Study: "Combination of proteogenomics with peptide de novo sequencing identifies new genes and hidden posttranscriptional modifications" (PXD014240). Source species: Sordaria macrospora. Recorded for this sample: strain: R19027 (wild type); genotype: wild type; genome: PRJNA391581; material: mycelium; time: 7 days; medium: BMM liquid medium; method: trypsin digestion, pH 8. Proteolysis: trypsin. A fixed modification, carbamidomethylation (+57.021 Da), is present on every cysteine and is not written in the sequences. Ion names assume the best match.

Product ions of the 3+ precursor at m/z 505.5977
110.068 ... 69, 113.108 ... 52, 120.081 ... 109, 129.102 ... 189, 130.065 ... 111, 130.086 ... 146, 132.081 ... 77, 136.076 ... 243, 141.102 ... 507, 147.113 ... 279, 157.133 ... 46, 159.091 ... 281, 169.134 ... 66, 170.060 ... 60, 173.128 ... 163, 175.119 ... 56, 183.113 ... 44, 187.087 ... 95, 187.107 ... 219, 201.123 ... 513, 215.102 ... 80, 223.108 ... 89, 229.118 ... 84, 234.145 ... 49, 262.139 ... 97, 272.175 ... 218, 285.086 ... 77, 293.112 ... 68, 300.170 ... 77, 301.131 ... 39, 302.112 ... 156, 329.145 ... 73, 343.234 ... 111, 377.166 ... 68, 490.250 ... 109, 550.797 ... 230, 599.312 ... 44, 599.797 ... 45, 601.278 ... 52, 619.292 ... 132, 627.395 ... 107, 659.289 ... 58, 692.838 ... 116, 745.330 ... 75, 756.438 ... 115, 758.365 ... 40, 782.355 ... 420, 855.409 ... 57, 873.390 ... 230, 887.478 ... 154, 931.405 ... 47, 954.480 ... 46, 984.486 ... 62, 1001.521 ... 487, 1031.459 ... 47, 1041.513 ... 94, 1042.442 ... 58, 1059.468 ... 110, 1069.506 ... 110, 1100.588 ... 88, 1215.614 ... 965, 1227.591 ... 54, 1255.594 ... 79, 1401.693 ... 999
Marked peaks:
y1-H2O: 129.102
y1-NH3: 130.086
y1: 147.113
imm W: 159.091
internal-DV-CO: 187.107
internal-DV: 215.102
a2: 272.175
b2: 300.170
internal-WD: 302.112
internal-DVN: 329.145
y3: 343.234
y9²⁺: 550.797
y10-H2O²⁺: 599.312
y10-NH3²⁺: 599.797
y5: 627.395
y11-NH3²⁺: 692.838
y6: 756.438
y7: 887.478
y8-NH3: 984.486
y8: 1001.521
y9: 1100.588
y10: 1215.614
y11: 1401.693
Peptide: IWDVNMERQPVK (0.99)
Modified residues: none
Molecular formula: C67H107N19O19S
Calculated monoisotopic mass: 1513.7711 Da
Matched intensity: 53%
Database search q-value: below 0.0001
Protein match: Protein phosphatase PP2A regulatory subunit B (SMACR_04241, A0A8S8ZUE0)
Order taken from the database: R8-Q9, P10-V11
Probable co-eluting peptide: DLYEIDDK (2+), giving b2 229.118, y2 262.139, y3 377.166, y4 490.250, y5 619.292, y6 782.355